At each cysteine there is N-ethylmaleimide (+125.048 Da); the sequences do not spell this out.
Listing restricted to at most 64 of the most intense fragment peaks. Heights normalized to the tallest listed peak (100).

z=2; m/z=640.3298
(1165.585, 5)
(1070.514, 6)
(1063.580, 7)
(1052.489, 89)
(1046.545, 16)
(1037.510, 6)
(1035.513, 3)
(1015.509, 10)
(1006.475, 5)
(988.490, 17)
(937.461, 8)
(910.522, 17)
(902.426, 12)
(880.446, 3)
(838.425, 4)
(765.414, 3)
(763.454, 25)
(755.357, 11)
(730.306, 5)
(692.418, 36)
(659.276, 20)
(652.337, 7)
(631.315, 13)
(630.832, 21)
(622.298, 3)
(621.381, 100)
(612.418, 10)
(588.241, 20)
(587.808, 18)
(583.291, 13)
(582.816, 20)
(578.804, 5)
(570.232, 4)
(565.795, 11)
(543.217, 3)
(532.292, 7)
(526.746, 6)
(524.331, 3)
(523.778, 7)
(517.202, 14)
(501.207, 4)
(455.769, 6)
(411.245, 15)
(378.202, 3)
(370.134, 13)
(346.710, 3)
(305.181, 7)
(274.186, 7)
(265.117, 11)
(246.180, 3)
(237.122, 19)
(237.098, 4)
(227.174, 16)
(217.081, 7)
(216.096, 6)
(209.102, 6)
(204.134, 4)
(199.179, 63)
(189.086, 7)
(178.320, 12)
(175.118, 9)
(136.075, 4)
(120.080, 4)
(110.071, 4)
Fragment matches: 175.118: y(1) +R, 274.186: y(2) +V, 411.245: y(3) +H, 524.331: y(4) +I, 621.381: y(5) +P, 692.418: y(6) +A, 346.710: y(6)^2+, 763.454: y(7) +A, 910.522: y(8) +F, 455.769: y(8)^2+, 1063.580: y(9) +H[+15.9949], 532.292: y(9)^2+, 582.816: y(10)^2+ +T, 217.081: b(2) +DT, 370.134: b(3) +H[+15.9949], 517.202: b(4) +F, 588.241: b(5) +A, 659.276: b(6) +A, 1006.475: b(9) +PIH, 1046.545: y(9)-NH3, 523.778: y(9)-NH3^2+, 570.232: b(5)-H2O, 189.086: a(2), 110.071: immonium H, 120.080: immonium F
Rank 1: DTH[+15.9949]FAAPIHVR
Match probability: 90%
Modifications: oxidation on H3
Monoisotopic mass: 1278.6469 Da
Mass error: -1.5 ppm
Share of listed intensity explained: 45%
Bond coverage: 10 of 10
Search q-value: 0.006
Order not shown by the fragments: none

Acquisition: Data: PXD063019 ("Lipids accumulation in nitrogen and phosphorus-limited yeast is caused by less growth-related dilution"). The study's record names Yarrowia lipolytica and Rhodotorula toruloides. Sample conditions: strain: IFO0880; material: cells; method: label-free data-dependent acquisition, Orbitrap Fusion Lumos. The protease used was trypsin. Fragmented using HCD.